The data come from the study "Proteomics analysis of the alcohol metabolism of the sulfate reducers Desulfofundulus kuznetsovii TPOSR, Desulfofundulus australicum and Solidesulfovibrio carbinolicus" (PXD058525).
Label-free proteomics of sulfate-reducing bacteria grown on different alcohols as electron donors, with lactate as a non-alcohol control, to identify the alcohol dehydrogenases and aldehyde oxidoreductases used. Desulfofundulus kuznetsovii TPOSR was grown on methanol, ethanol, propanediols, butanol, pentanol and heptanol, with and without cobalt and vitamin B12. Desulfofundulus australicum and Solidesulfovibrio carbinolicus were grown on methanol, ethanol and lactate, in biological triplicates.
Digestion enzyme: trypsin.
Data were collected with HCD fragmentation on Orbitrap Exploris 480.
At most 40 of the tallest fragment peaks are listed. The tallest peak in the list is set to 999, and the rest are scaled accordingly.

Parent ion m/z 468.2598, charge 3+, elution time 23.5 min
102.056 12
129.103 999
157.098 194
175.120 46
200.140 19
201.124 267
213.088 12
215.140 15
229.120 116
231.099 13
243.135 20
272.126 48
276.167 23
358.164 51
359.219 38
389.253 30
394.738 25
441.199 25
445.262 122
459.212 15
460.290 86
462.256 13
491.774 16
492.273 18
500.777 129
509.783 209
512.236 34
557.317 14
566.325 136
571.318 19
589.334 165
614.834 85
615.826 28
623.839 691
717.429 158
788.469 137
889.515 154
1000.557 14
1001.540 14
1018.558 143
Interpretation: GVDIETAKEALTR
Reliability: 99%
PTMs: none
Calculated mass: 1401.7464 Da
Bond coverage: 11 of 12
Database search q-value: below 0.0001
Order not shown by the fragments: G1-V2
What each peak is: 175.120 y1, 276.167 y2, 389.253 y3, 460.290 y4, 589.334 y5, 717.429 y6, 359.219 y6 2+, 788.469 y7, 394.738 y7 2+, 889.515 y8, 445.262 y8 2+, 1018.558 y9, 509.783 y9 2+, 566.325 y10 2+, 623.839 y11 2+, 157.098 b2, 272.126 b3, 614.834 b12 2+, 571.318 y5-H2O, 1000.557 y9-H2O, 1001.540 y9-NH3, 500.777 y9-H2O 2+, 557.317 y10-H2O 2+, 129.103 a2, 462.256 prec-H2O 3+, 200.140 internal AK, 201.124 internal DI-CO, 213.088 internal ET-H2O, 215.140 internal LT, 229.120 internal DI, 231.099 internal ET, 243.135 internal IE, 358.164 internal DIE, 459.212 internal DIET, 102.056 immonium E